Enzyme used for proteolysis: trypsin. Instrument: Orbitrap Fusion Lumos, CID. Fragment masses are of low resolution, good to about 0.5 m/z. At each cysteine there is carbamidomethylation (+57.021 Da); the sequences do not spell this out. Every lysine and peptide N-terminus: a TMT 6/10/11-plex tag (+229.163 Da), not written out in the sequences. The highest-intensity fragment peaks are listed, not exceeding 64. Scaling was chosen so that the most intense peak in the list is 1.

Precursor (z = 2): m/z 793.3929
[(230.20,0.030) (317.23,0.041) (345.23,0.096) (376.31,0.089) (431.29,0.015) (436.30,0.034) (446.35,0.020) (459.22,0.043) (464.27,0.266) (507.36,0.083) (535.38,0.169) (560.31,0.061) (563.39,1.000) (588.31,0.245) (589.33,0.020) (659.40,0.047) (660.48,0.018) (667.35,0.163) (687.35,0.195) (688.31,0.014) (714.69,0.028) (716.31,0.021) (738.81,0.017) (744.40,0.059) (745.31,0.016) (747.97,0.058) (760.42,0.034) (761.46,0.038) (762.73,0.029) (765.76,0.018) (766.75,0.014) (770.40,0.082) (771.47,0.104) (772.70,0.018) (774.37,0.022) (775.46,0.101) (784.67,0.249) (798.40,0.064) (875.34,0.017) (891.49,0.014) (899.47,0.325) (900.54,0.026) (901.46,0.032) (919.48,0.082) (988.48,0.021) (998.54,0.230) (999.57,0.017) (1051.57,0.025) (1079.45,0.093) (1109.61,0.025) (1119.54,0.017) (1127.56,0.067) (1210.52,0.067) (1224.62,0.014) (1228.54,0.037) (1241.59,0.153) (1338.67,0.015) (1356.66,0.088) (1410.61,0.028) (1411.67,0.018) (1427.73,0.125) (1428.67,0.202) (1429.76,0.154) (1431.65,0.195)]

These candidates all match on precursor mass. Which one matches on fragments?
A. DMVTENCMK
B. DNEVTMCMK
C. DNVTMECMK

(B)
The number of matched b and y ions is 8 for A, 15 for B and 12 for C.

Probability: 0.99
Assigned peaks: {"y5": 899.47, "parent-H2O++": 784.67, "b3": 588.31, "y6": 998.54, "b4": 687.35, "y3": 667.35, "y8": 1241.59, "b5-NH3": 771.47, "b1": 345.23, "b7": 1079.45, "y1": 376.31, "y2": 507.36, "b5-H2O": 770.40, "b6": 919.48, "y7": 1127.56, "b8": 1210.52, "y4": 798.40, "a3": 560.31, "a4": 659.40, "b2": 459.22, "a1": 317.23, "a5": 760.42, "b6-H2O": 901.46, "y5 iso1": 900.54, "y7-H2O": 1109.61, "a7": 1051.57, "b3 iso1": 589.33, "y6 iso1": 999.57, "a2": 431.29, "b4 iso1": 688.31}